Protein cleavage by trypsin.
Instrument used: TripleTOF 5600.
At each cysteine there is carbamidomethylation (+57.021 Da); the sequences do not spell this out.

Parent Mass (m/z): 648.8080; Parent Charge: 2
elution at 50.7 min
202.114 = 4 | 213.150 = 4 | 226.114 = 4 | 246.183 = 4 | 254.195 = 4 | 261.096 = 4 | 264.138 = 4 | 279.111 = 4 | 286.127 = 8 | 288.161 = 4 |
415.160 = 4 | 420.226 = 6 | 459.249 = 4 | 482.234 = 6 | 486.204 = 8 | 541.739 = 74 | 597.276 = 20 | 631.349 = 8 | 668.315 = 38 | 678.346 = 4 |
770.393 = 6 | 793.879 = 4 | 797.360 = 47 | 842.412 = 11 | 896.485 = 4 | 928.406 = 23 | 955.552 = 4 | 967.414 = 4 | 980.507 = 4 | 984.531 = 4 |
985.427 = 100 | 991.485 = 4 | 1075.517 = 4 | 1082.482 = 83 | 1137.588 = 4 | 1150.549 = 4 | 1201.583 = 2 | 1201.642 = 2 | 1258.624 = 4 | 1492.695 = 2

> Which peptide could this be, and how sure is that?
TLPGMEAYCVR
Probability correct: 0.99

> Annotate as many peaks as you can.
y4: 597.276
y5: 668.315
y6: 797.360
y7: 928.406
y8: 985.427
y9: 1082.482
y9++: 541.739
y8-H2O: 967.414
b5-H2O: 482.234
internal-PGMEA: 486.204

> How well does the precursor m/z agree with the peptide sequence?
m/z (calc) = 648.8074; error = +0.9 ppm.

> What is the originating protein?
T-complex protein 1 subunit delta (GSONMT00072912001, A0A060WL21), residues 441 to 451; it is shared, with other genes numbering 10.

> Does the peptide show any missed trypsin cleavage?
Count: 0.

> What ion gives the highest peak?
m/z 985.427 is due to y8, that is, the last 8 residues (GMEAYCVR), charge 1+.